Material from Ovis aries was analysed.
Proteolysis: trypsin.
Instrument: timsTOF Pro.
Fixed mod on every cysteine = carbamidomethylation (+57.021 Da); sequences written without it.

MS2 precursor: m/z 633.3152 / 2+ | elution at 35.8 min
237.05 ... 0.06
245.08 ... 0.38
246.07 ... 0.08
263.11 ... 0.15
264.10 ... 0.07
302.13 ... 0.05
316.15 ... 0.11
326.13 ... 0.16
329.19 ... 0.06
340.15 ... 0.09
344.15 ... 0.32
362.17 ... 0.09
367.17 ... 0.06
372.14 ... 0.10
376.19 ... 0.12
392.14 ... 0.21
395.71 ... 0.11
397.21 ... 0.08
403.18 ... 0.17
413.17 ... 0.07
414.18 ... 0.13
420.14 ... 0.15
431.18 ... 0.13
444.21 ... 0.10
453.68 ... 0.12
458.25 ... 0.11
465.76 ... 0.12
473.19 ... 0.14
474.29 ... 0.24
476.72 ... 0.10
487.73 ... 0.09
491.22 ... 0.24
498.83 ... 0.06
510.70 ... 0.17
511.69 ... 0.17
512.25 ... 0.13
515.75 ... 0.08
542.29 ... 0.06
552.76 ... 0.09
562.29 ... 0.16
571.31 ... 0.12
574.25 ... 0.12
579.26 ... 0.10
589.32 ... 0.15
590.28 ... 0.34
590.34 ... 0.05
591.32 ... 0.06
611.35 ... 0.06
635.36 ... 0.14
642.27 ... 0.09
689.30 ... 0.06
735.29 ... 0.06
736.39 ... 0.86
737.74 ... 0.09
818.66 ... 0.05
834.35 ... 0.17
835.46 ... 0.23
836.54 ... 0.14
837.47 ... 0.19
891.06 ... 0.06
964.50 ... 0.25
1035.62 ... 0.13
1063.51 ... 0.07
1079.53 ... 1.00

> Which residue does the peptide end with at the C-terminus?
Lysine (K)

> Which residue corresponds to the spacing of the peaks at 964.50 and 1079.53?
A residue mass of 115.03, that of aspartate (D), matches the observed gap of 115.03.

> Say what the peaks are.
- b3, 302.13
- internal VDE, 344.15
- a4, 403.18
- b4, 431.18
- y4, 474.29
- y5-H2O, 571.31
- y5, 589.32
- y6, 736.39
- y7, 835.46
- y8, 964.50
- y9, 1079.53

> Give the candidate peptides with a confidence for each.
SVDEVFDEVVK
Chance of being right: 0.99